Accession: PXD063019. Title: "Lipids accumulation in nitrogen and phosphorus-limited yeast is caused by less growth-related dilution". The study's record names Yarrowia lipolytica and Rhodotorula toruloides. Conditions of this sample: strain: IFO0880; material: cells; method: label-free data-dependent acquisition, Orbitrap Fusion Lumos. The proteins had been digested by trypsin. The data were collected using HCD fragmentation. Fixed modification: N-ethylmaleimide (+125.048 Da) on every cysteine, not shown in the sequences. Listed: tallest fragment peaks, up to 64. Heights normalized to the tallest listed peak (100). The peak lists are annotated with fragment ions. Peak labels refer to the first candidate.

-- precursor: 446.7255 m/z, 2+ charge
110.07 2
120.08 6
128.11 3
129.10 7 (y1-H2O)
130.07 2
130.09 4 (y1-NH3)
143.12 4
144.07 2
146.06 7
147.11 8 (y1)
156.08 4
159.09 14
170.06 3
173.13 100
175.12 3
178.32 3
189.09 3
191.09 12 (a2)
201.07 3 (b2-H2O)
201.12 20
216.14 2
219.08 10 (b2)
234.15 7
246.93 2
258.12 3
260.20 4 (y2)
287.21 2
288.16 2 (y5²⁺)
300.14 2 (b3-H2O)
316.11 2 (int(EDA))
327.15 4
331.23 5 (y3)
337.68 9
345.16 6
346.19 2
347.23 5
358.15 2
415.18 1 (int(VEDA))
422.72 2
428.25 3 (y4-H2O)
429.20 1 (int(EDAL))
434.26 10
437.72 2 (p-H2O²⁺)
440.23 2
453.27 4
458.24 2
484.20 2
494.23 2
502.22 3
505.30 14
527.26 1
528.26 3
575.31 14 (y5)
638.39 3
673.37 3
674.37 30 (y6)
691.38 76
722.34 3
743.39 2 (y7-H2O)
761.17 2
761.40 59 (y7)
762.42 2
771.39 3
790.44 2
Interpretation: MSVEDALK
Est. probability: 98%
Also possible: n/a
Modifications: none; Theoretical neutral mass: 891.4372 Da; Mass error: -0.8 ppm; Share of listed intensity explained: 32%; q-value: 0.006; Precursor neutral mass: 891.436 Da; Stretches of unproven order: E4-D5